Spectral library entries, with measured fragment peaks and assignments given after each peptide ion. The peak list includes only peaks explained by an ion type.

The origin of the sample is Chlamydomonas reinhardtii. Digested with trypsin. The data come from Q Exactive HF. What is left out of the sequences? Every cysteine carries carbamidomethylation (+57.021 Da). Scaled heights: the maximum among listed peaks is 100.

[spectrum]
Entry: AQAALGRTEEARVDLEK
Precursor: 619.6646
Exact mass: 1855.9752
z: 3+
|M/Z|intensity [%]|label|
|---|---|---|
|129.103|1|y1-H2O|
|130.087|1|y1-NH3|
|147.113|1|y1|
|183.077|2|b2-NH3|
|200.103|4|b2|
|271.141|2|b3|
|415.741|1|y7²⁺|
|701.871|3|y12²⁺|
|734.882|24|b14²⁺|
|758.412|7|y13²⁺|
|791.422|3|b15²⁺|
|793.928|26|y14²⁺|
|820.435|24|y15-H2O²⁺|
|829.447|100|y15²⁺|
|855.942|17|b16²⁺|
|884.966|17|y16-NH3²⁺|
Conf.: 0.99

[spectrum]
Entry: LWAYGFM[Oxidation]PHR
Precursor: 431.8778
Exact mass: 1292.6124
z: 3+
|M/Z|intensity [%]|label|
|---|---|---|
|120.081|5|imm. F|
|136.076|12|imm. Y|
|159.092|7|imm. W|
|175.120|10|y1|
|272.176|11|a2|
|292.129|3|int(AYG)|
|300.171|5|b2|
|380.678|2|y6²⁺|
|392.206|3|y3-NH3|
|409.231|45|y3|
|492.270|12|y4-CH4SO|
|556.268|9|y4|
|639.342|6|y5-CH4SO|
|696.359|100|y6-CH4SO|
|703.339|3|y5|
|760.356|39|y6|
|859.428|24|y7-CH4SO|
Conf.: 0.99

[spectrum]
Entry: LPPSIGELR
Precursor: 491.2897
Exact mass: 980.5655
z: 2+
|M/Z|intensity [%]|label|
|---|---|---|
|158.093|3|y1-NH3|
|175.119|13|y1|
|288.202|3|y2|
|386.221|5|y7²⁺|
|434.750|7|y8²⁺|
|474.272|10|y4|
|674.380|30|y6|
|771.439|100|y7|
Conf.: 0.99